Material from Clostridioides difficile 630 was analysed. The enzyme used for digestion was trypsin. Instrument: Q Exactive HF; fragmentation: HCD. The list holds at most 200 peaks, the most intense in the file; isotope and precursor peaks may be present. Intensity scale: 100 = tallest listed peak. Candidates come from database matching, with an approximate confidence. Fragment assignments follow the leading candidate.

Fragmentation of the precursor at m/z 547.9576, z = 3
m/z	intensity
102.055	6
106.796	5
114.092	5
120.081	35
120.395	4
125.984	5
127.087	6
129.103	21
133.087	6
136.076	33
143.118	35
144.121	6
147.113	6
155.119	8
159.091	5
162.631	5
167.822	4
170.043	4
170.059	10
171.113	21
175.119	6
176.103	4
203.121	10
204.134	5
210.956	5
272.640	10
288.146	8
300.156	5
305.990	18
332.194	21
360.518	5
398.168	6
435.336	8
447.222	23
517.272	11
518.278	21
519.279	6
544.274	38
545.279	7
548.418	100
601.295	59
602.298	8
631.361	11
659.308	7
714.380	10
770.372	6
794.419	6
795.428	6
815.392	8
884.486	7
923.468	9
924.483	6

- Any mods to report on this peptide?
  Yes, it is modified: deamidation on N13.

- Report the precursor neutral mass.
  M = (m/z − 1.00728) × 3 = 1640.851 Da.

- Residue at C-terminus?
  Lysine (K)

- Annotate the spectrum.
  147.113 y1; 204.134 y2; 332.194 y4; 447.222 y5; 544.274 y6; 272.640 y6 2+; 601.295 y7; 714.380 y8; 884.486 y10; 659.308 b6; 815.392 b8; 129.103 y1-H2O; 203.121 a2; 300.156 int GEI; 398.168 int PN(+0.98)GAG; 102.055 E immonium; 545.279 y6 13C; 602.298 y7 13C

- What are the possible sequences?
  {"VMEGEIVGILGPN(+0.98)GAGK": "98%"}

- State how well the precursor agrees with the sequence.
  The calculated m/z comes out at 547.9554, for an error of +4.0 ppm.

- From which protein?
  ABC-type transport system, ATP-binding protein (CD630_16140, Q186G9), residues 47 to 63.